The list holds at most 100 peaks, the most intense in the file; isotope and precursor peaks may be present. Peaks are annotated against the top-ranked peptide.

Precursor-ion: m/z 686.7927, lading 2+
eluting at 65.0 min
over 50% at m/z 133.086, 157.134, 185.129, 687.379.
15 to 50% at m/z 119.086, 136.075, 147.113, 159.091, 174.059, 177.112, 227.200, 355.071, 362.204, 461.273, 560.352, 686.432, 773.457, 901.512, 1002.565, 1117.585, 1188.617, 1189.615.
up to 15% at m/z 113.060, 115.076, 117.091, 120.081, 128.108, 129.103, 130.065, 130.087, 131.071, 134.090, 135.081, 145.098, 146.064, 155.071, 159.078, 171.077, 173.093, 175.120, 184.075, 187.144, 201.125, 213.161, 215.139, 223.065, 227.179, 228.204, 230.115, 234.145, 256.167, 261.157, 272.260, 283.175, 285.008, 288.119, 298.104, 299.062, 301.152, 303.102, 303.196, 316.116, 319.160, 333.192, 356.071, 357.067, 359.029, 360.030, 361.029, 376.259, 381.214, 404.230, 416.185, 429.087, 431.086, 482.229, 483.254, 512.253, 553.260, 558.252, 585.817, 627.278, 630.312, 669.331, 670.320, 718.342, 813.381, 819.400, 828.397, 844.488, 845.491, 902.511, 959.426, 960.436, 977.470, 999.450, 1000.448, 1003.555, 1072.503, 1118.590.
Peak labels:
| m/z | ion |
|---|---|
| 147.113 | y1 +K |
| 234.145 | y2 +S |
| 381.214 | y3 +F |
| 512.253 | y4 +M |
| 627.278 | y5 +D |
| 813.381 | y7 +SV |
| 999.450 | y9 +DA |
| 174.059 | b1 +[Acetyl]-M |
| 303.102 | b2 +E |
| 129.103 | y1-H2O |
| 130.087 | y1-NH3 |
| 146.064 | a1 |
| 120.081 | immonium F |
| 1000.448 | y9 13C |
Leading candidate: [Acetyl]-MEADASVDMFSK
Confidence: highly likely
Modified residues: acetylation on the N-terminus; Formula: C57H89N13O22S2; Calculated mass: 1371.5687 Da; Precursor mass error: +1.6 ppm; Share of listed intensity explained: 11%; Bond coverage: 9 of 11; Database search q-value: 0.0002; Species: Homo sapiens; Neutral mass: 1371.571 Da; Residues the ladder does not order: D4-A5, S6-V7

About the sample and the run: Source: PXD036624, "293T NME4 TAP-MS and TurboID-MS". Organism: Homo sapiens. Recorded for this sample: strain: HEK293T; material: cells; treatment: bait: NME4. The digest was prepared with trypsin. Data were collected with HCD fragmentation on Q Exactive HF.